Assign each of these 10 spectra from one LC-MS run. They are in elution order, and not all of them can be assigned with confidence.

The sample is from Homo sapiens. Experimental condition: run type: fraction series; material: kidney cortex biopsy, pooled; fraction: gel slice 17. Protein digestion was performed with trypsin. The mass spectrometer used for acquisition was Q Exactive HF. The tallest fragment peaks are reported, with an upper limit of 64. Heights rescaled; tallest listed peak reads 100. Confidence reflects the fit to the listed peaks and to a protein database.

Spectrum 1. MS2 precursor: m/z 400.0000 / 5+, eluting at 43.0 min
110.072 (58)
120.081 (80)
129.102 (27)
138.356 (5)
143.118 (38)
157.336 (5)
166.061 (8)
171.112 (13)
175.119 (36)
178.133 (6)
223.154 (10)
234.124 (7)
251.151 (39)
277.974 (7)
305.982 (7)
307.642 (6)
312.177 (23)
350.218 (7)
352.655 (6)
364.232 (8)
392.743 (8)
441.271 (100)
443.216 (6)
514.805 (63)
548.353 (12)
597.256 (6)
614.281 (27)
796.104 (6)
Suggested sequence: VIHLFDEKGN(deam)DLGNMHR (prob. 65%); VIHLFDEKGNDLGNMHR picked at isotope +1 (prob. 15%); something else (prob. 20%)
Peak labels, assuming the first: {"y1": 175.12, "y2": 312.18, "y3": 443.22, "y5": 614.28, "y5^2": 307.64, "b3": 350.22, "y5-NH3": 597.26, "int(LG-CO)": 143.12, "int(LG)": 171.11, "int(IH-CO)": 223.15, "int(IH)": 251.15, "int(IHL)": 364.23, "Imm-H": 110.07, "Imm-F": 120.08}

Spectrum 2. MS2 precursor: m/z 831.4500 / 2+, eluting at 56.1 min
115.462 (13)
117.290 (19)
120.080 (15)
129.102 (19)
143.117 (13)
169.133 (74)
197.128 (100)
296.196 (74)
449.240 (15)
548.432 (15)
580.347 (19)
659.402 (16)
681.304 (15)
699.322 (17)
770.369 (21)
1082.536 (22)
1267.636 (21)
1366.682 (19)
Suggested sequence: (+26)-AVVVNAAQLASYSQSK (prob. 35%); something else (prob. 65%)
Peak labels: {"y4": 449.24, "y6": 699.32, "y7": 770.37, "y10": 1082.54, "y12": 1267.64, "y13": 1366.68, "b2": 197.13, "b3": 296.20, "b6": 580.35, "y1-H2O": 129.10, "a2": 169.13}

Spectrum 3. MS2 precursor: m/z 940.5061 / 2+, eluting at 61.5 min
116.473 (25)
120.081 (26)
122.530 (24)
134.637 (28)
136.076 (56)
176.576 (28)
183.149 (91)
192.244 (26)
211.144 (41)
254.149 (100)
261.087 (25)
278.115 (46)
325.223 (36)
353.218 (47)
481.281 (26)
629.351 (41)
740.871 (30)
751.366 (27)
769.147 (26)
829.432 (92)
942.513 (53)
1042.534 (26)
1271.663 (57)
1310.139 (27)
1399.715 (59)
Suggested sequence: (+26)-IGGVQQDTILAEGLHFR (prob. 40%); something else (prob. 60%)
Peak labels: {"y5": 629.35, "y7": 829.43, "y8": 942.51, "y11": 1271.66, "y12": 1399.72, "b3": 254.15, "b4": 353.22, "b5": 481.28, "a4": 325.22, "Imm-F": 120.08}

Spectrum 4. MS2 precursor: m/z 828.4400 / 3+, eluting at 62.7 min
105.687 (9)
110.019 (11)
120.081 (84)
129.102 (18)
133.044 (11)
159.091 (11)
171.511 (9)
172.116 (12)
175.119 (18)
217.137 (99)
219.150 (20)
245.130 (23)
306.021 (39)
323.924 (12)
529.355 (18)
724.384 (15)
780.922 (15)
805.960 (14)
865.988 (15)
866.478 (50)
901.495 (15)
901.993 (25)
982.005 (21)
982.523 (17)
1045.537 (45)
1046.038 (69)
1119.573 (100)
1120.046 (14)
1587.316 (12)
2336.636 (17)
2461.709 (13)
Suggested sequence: MIFGAC(cam)AGLIGQSASYPLDVVRR picked at isotope +2 (prob. 90%)
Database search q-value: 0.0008; Stretches of unproven order: M1-I2, G4-C6, G8-L9, G11-D19, V20-R22
Peak labels: {"y1": 175.12, "y4": 529.36, "y13^2": 724.38, "y14^2": 780.92, "y16^2": 865.99, "y17^2": 901.50, "y20^2": 1045.54, "b2": 245.13, "a2": 217.14, "Imm-F": 120.08, "Imm-C(cam)": 133.04, "y17^2 13C": 901.99, "y20^2 13C": 1046.04}

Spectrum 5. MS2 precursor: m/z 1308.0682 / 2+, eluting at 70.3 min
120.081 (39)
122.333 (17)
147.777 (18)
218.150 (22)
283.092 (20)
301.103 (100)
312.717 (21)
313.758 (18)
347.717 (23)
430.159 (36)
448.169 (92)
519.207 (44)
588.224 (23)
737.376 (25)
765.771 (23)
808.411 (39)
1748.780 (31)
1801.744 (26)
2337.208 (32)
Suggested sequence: (ac)-EEFASTC(cam)PDDEEIELAYEQVAK (prob. 40%); something else (prob. 60%)
Peak labels: {"y2": 218.15, "y6": 737.38, "y7": 808.41, "b2": 301.10, "b3": 448.17, "b4": 519.21, "b2-H2O": 283.09, "b3-H2O": 430.16, "b5-H2O": 588.22, "Imm-F": 120.08}

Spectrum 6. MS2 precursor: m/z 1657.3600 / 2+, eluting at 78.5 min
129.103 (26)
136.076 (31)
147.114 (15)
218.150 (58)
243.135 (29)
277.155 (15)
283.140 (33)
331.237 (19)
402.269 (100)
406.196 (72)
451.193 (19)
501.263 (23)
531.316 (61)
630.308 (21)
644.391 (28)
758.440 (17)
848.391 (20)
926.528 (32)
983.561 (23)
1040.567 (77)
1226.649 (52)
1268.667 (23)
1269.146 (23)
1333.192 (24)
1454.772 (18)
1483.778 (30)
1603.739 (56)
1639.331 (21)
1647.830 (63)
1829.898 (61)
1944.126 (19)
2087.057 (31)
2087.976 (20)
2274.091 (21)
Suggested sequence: ELYLEEALQNERDLLGTVWGGPANLEAIAK picked at isotope +1 (prob. 99%)
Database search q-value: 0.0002; Stretches of unproven order: E1-L2, L4-E5, L8-D13, G16-V18, P22-A23
Peak labels: {"y1": 147.11, "y2": 218.15, "y3": 331.24, "y4": 402.27, "y5": 531.32, "y6": 644.39, "y7": 758.44, "y9": 926.53, "y10": 983.56, "y11": 1040.57, "y12": 1226.65, "y15": 1483.78, "y24^2": 1268.67, "y25^2": 1333.19, "b2": 243.14, "b3": 406.20, "b7": 848.39, "b13": 1603.74, "b15": 1829.90, "b18": 2087.06, "y1-H2O": 129.10, "b4-H2O": 501.26, "b5-H2O": 630.31, "b23-H2O^2": 1269.15, "precursor-H2O^2": 1647.83, "int(LY)": 277.16, "int(PAN)": 283.14, "Imm-Y": 136.08}

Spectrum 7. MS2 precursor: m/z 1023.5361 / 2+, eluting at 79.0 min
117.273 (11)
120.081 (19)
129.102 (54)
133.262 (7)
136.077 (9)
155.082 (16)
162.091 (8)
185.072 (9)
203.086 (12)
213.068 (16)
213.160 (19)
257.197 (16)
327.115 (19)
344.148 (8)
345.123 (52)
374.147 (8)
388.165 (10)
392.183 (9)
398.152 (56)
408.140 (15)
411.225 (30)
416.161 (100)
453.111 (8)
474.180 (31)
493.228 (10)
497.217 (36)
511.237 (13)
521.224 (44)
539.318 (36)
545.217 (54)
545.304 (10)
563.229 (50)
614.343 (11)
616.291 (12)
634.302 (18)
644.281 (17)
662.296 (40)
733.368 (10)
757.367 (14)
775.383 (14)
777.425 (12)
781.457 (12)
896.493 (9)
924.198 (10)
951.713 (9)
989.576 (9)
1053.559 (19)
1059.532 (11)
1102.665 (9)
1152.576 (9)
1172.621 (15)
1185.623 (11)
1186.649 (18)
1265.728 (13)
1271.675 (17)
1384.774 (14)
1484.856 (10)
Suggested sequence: (+26)-GM(ox)GGAFVLVLYDEIKKYT (prob. 75%); something else (prob. 25%)
Peak labels: {"y3": 411.23, "y4": 539.32, "y6": 781.46, "y8": 1059.53, "y9": 1172.62, "y10": 1271.68, "y11": 1384.77, "b4": 345.12, "b5": 416.16, "b6": 563.23, "b7": 662.30, "b8": 775.38, "b2-H2O": 213.07, "b4-H2O": 327.12, "b5-H2O": 398.15, "b6-H2O": 545.22, "b7-H2O": 644.28, "b8-H2O": 757.37, "a2": 203.09, "a5": 388.17, "a7": 634.30, "int(VL)": 213.16, "int(KK)": 257.20, "int(LYD)": 392.18, "int(YDE)": 408.14, "int(LYDE)": 521.22, "Imm-F": 120.08, "Imm-Y": 136.08}

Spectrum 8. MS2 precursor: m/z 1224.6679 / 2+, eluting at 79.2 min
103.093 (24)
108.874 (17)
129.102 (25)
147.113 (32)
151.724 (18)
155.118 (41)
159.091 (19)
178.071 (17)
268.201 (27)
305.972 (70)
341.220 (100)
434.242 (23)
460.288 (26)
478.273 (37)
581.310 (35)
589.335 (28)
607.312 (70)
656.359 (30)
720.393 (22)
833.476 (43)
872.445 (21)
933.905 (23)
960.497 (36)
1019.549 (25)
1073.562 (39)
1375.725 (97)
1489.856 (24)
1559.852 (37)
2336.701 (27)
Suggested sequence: (+26)-LKGYTNWAIGLSVADLIESMLK (prob. 80%); something else (prob. 20%)
Peak labels: {"y1": 147.11, "y4": 478.27, "y5": 607.31, "y6": 720.39, "y7": 833.48, "y9": 1019.55, "y13": 1375.73, "y15": 1559.85, "b2": 268.20, "b5": 589.34, "b8": 960.50, "b9": 1073.56, "y1-H2O": 129.10, "b7-NH3": 872.45, "Imm-W": 159.09}

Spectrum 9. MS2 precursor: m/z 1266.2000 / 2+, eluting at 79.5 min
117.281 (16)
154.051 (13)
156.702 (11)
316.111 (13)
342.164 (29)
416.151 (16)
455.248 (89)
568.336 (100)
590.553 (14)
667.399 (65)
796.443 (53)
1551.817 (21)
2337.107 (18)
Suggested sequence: (ac)-AVELLVELASLQTSFVTLDEAIK (prob. 40%); something else (prob. 60%)
Peak labels: {"y14": 1551.82, "b3": 342.16, "b4": 455.25, "b5": 568.34, "b6": 667.40, "b7": 796.44, "int(DEA)": 316.11}

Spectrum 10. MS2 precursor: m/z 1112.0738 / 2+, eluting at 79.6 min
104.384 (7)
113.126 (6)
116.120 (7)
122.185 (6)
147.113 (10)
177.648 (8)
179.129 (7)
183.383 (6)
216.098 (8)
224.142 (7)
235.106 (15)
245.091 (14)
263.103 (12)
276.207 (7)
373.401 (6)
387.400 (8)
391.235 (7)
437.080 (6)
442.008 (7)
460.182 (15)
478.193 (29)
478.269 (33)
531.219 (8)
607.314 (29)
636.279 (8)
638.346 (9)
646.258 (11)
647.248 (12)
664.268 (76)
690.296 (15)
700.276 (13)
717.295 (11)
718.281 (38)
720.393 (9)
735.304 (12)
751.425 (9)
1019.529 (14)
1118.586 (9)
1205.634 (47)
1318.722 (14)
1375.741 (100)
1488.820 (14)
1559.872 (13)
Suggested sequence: (ac)-GYTNWAIGLSVADLIESMLK (prob. 45%); something else (prob. 55%)
Peak labels: {"y1": 147.11, "y3": 391.24, "y4": 478.27, "y5": 607.31, "y6": 720.39, "y9": 1019.53, "y10": 1118.59, "y11": 1205.63, "y12": 1318.72, "y13": 1375.74, "y14": 1488.82, "y15": 1559.87, "b2": 263.10, "b4": 478.19, "b5": 664.27, "b6": 735.30, "b2-H2O": 245.09, "b4-H2O": 460.18, "b5-H2O": 646.26, "b5-NH3": 647.25, "b6-H2O": 717.30, "b6-NH3": 718.28, "a2": 235.11, "a5": 636.28, "int(TN)": 216.10}